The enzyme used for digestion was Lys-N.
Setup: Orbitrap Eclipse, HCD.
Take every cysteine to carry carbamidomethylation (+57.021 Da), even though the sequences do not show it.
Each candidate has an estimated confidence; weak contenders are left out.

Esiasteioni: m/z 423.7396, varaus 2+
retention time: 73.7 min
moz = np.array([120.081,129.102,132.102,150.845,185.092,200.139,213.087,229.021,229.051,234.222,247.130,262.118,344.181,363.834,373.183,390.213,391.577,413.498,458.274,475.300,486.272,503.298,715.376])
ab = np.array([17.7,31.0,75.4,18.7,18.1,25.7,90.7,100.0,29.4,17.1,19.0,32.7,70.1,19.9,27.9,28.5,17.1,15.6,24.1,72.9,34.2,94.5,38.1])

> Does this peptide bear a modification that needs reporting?
No modification to report.

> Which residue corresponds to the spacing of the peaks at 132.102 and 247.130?
Here the gap is 115.028, a match for aspartate (D) with its residue mass of 115.027.

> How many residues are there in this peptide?
7 residues.

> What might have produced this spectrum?
KFNIPDL
Confidence in the match: fairly confident

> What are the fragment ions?
imm(F) at 120.081; y1 at 132.102; internal PD-28 at 185.092; internal PD at 213.087; y2 at 247.130; internal FN at 262.118; y3 at 344.181; b3-17 at 373.183; b3 at 390.213; a4 at 475.300; b4-17 at 486.272; b4 at 503.298; b6 at 715.376

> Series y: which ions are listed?
y1, y2 and y3.

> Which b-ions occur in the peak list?
b3, b4 and b6.

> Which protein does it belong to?
V-type proton ATPase subunit C 1 (ATP6V1C1, P21283), residues 37 to 43.